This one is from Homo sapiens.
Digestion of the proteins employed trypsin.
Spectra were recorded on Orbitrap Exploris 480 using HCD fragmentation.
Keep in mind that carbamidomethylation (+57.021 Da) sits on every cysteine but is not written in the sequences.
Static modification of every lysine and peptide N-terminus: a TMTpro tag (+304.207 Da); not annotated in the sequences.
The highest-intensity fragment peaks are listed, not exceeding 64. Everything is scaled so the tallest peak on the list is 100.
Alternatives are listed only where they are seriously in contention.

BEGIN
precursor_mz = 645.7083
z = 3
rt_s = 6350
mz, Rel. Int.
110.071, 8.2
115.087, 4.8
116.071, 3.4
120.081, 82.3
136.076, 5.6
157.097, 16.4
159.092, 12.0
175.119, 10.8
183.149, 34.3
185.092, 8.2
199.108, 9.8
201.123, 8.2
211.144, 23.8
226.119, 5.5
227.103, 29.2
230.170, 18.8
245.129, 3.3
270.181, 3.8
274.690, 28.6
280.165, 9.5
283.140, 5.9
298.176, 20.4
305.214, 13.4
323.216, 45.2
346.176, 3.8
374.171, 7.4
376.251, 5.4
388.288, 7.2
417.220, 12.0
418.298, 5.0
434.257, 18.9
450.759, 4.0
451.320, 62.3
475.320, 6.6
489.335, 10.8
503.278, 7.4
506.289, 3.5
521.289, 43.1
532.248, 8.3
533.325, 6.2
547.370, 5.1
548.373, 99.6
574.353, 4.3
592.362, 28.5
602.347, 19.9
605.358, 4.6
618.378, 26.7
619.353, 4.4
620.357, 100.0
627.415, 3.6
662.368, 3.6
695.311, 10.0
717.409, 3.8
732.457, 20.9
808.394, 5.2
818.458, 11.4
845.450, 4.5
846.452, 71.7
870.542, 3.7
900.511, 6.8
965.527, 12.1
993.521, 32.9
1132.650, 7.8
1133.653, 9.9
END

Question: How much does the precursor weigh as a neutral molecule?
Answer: 1934.103 Da [(m/z − 1.00728) × 3].

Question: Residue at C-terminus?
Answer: Lysine, written K.

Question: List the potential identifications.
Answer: ESVPEFPLSPPK - 0.99

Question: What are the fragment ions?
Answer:
451.32 y1
548.37 y2
274.69 y2(2+)
323.22 y3(2+)
732.46 y4
434.26 b1
521.29 b2
620.36 b3
717.41 b4
846.45 b5
993.52 b6
627.42 y3-H2O
503.28 b2-H2O
602.35 b3-H2O
592.36 a3
818.46 a5
965.53 a6
157.10 int. SP-CO
183.15 int. PL-CO
185.09 int. SP
199.11 int. PE-CO
201.12 int. LS
211.14 int. PL
227.10 int. PE
245.13 int. FP
280.17 int. PLS-H2O
298.18 int. PLS
374.17 int. PEF
120.08 immonium F
305.21 tag ion

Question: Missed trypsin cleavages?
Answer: None.